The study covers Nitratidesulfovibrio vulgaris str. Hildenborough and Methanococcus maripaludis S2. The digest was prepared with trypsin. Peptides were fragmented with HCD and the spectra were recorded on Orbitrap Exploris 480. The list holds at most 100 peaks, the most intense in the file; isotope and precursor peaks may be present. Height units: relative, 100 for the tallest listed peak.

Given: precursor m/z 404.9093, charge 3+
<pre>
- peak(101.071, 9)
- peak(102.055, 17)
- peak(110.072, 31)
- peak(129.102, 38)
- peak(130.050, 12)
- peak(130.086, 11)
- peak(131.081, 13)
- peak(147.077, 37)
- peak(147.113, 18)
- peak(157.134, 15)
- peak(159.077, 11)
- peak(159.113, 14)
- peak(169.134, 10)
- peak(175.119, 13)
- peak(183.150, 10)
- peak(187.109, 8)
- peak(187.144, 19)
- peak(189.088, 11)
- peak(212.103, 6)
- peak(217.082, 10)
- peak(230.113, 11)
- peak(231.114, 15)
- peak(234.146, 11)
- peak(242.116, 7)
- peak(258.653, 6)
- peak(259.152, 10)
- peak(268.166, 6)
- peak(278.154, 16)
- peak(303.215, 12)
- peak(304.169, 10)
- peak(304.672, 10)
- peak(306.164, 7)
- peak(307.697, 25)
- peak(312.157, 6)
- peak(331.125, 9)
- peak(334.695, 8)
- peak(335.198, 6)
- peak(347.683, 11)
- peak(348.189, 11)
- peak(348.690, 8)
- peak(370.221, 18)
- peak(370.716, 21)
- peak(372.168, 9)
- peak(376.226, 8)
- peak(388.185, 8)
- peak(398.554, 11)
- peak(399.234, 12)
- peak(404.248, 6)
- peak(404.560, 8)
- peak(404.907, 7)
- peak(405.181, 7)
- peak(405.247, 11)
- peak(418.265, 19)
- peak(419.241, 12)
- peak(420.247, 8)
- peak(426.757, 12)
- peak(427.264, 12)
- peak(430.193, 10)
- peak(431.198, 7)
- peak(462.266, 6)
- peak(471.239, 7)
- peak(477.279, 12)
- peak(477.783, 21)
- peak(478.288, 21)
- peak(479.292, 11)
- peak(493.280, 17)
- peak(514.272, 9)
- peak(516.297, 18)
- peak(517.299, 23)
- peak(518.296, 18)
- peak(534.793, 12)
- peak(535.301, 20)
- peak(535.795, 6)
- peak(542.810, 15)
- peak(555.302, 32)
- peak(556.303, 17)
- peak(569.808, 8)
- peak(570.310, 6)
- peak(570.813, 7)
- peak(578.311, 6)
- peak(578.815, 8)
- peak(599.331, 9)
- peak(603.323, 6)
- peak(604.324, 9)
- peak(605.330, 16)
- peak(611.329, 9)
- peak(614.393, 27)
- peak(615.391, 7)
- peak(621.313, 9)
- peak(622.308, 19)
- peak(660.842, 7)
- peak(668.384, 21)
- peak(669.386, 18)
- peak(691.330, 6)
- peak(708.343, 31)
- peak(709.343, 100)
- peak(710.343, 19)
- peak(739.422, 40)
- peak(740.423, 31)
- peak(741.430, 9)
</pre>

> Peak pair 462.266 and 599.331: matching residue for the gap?
A residue mass of 137.059, that of histidine (H), matches the observed gap of 137.065.

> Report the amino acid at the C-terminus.
Lysine, i.e. K.

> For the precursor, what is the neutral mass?
Neutral mass = 3 × (m/z − 1.00728) = 1211.706 Da.

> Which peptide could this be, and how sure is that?
1. KVYAHPVALSK, 0.99

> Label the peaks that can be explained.
110.072 imm(H) | 129.102 y1-H2O | 130.086 y1-NH3 | 147.113 y1 | 234.146 y2 | 307.697 y6²⁺ | 376.226 y7²⁺ | 399.234 precursor-NH3³⁺ | 404.907 precursor³⁺ | 418.265 y4 | 462.266 b4 | 493.280 y9²⁺ | 542.810 y10²⁺ | 599.331 b5 | 614.393 y6 | 615.391 y6 13C

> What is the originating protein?
Glutamate N-acetyltransferase (argJ, P62065, Methanococcus maripaludis), residues 49 to 59.

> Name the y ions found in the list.
y1, y2, y4, y6, y7, y9 and y10.